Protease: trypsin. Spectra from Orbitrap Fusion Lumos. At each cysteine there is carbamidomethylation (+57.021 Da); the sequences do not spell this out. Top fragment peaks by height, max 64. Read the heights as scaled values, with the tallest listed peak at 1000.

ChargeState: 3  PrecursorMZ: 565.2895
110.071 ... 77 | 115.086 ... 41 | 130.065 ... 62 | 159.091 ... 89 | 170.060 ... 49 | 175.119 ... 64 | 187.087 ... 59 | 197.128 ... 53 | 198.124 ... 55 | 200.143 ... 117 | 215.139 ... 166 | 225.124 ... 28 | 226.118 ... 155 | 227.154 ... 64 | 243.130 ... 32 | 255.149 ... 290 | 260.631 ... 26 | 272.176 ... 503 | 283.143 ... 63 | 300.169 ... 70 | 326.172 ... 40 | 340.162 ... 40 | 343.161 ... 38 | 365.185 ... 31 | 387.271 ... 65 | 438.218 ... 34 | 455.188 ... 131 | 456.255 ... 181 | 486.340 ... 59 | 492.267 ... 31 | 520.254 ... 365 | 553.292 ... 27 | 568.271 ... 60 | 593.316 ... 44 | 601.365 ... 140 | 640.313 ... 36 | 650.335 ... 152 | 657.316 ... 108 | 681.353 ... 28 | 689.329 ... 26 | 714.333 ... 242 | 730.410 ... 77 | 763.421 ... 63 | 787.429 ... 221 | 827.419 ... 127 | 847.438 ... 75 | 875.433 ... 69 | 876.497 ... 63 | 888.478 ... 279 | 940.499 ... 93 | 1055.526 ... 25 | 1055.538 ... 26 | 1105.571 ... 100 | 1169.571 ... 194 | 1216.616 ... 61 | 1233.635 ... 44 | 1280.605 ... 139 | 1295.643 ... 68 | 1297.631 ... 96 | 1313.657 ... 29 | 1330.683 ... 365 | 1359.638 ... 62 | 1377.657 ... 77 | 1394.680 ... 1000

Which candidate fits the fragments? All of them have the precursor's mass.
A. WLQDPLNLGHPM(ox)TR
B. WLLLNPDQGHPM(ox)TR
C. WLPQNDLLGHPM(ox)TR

WLPQNDLLGHPM(ox)TR (C). Matches among the b and y ions: 9 for A, 7 for B and 12 for C.

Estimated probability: 0.99
Peak assignments: 1394.68 = y12 | 272.18 = a2 | 1330.68 = y12-CH4SO | 520.25 = y4 | 714.33 = y6 | 1169.57 = y10 | 456.26 = y4-CH4SO | 226.12 = internal PQ | 650.34 = y6-CH4SO | 1280.61 = y11-NH3 | 455.19 = internal PQND | 827.42 = y7 | 657.32 = y5 | 1105.57 = y10-CH4SO | 1297.63 = y11 | 940.50 = y8 | 159.09 = imm W | 1377.66 = y12-NH3 | 110.07 = imm H | 300.17 = b2 | 175.12 = y1 | 763.42 = y7-CH4SO | 876.50 = y8-CH4SO | 568.27 = internal PQNDL | 198.12 = internal PQ-CO | 593.32 = y5-CH4SO | 1233.64 = y11-CH4SO | 340.16 = internal PQN | 343.16 = internal NDL | 640.31 = y11-H2O 2+ | 681.35 = internal PQNDLL | 260.63 = y4 2+ | 689.33 = y12-NH3 2+ | 1055.53 = y9